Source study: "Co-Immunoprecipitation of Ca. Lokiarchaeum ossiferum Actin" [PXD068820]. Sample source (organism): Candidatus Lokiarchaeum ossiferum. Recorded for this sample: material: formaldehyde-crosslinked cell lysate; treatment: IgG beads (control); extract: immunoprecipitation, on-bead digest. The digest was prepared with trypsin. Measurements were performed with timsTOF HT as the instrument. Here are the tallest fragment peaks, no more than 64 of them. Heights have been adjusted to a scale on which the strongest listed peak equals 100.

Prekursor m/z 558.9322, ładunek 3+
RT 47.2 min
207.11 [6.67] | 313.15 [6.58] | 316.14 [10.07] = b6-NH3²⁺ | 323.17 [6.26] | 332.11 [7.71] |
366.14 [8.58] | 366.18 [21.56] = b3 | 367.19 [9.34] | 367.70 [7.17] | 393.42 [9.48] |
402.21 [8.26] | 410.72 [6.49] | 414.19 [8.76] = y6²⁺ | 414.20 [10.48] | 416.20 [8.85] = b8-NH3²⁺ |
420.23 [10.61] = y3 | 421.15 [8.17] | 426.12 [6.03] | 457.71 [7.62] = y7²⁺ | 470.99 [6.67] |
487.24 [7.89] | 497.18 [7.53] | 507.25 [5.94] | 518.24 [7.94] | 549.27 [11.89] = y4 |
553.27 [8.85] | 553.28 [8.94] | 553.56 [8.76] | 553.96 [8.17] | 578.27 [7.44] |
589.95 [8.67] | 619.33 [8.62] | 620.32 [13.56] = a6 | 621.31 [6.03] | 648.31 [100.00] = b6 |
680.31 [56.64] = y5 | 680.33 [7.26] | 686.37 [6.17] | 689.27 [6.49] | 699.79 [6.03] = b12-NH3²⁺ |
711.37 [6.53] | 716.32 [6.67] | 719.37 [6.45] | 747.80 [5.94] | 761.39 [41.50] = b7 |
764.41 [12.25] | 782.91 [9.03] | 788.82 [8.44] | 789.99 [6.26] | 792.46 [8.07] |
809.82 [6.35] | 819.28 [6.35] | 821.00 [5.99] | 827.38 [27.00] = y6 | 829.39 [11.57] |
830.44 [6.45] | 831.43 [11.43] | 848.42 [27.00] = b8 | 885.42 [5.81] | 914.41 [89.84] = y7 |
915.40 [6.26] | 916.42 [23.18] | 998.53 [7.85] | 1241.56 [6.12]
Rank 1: VEHPNAISFMEC(cam)LK, 99%
Elemental formula: C73H115N19O22S2 | Theoretical neutral mass: 1673.7905 Da | Share of listed intensity explained: 53% | Backbone bonds with an ion: 7 of 13 | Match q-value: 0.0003 | Measured neutral mass: 1673.775 Da